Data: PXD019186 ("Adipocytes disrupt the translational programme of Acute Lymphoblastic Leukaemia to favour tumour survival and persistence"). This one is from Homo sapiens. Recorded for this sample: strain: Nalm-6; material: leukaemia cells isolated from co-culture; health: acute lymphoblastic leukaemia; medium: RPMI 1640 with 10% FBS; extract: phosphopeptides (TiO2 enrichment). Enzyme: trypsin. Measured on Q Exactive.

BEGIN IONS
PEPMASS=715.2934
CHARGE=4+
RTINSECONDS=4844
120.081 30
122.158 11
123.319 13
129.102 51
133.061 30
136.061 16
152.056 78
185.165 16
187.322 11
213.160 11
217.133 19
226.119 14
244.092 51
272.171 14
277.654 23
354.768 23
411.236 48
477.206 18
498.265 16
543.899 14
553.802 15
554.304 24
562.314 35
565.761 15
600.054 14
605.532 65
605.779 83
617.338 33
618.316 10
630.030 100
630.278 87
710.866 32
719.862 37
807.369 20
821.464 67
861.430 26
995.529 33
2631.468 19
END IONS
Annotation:
ion	m/z
y4	554.304
y4^2+	277.654
y7 +PGI	821.464
y7^2+	411.236
y9 +SS	995.529
y9^2+	498.265
y10^2+ +K	562.314
y13^2+ +EAD	719.862
b2 +DQ	244.092
y10-17^2+	553.802
y13-18^2+	710.866
y16-98^2+	861.430
imm F	120.081
Best candidate: DQPPFGDS[+79.9663]DDS[+79.9663]VEADKSSPGIHLER
How sure: 90%
Modified residues: phosphorylation on S8 and phosphorylation on S11; Precursor mass error: -1.3 ppm; Explained intensity: 36%; Bond coverage: 6 of 24; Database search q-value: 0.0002; Species: Homo sapiens; Residues the ladder does not order: D1-Q2, P3-V12, E13-D15, P19-I21, H22-R25